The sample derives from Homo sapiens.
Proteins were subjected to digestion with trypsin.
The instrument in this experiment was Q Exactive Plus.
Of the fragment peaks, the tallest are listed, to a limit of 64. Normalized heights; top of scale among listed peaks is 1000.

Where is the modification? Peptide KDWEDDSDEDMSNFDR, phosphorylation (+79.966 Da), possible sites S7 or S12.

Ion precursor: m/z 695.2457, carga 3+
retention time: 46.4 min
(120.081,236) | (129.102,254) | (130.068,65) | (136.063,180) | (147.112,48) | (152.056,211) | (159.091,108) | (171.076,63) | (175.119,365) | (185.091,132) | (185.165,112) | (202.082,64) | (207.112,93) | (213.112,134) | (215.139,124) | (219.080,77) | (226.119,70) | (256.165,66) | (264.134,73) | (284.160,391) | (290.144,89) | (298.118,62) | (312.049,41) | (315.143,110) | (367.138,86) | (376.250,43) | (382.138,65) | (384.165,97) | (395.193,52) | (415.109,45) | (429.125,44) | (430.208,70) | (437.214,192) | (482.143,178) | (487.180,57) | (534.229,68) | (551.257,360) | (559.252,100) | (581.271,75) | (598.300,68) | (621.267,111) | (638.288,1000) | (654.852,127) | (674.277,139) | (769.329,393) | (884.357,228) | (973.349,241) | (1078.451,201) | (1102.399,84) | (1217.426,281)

y5 at 638.288, y6 at 769.329 and y7 at 884.357 can be matched with the modification on S7, but not with it on S12. The residue carrying it is S7: KDWEDDS[Phospho]DEDMSNFDR.

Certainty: almost certain
Fragment matches:
Imm-F	120.081
Imm-W	159.091
y1	175.119
internal-SN	202.082
internal-MS	219.080
b2-H2O	226.119
y2	290.144
b3	430.208
y3	437.214
b8-H3PO4(2+)	487.180
y4-NH3	534.229
y4	551.257
b4	559.252
y5-NH3	621.267
y5	638.288
b5	674.277
y6	769.329
y7	884.357
b8-H3PO4	973.349
b9-H3PO4	1102.399
b10-H3PO4	1217.426